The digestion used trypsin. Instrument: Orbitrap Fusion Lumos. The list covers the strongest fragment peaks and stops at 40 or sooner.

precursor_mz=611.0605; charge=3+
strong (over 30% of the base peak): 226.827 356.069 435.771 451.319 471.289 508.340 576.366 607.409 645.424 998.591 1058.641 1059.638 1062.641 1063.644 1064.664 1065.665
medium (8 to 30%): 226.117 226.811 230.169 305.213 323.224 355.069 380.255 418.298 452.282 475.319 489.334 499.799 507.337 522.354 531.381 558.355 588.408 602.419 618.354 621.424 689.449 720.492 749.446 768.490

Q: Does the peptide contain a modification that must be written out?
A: Yes, the peptide has a TMTpro tag on the N-terminus and a TMTpro tag on K13.

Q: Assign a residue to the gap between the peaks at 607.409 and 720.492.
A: That is a gap of 113.083, so it matches leucine or isoleucine (L/I) (residue mass 113.084).

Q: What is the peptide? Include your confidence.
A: (+304.21)-LLGGPQAGIIVGK(+304.21) (very high, 99%)

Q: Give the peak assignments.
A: 305.21 intact tag; 418.30 b1; 451.32 y1; 508.34 y2; 531.38 b2; 588.41 b3; 607.41 y3; 645.42 b4; 720.49 y4; 998.59 b8

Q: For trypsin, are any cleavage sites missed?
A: The peptide contains none.

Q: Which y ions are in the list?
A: y1, y2, y3 and y4.

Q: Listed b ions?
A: b1, b2, b3, b4 and b8.

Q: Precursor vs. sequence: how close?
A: Using the theoretical m/z of 611.0602, one obtains an error of +0.5 ppm.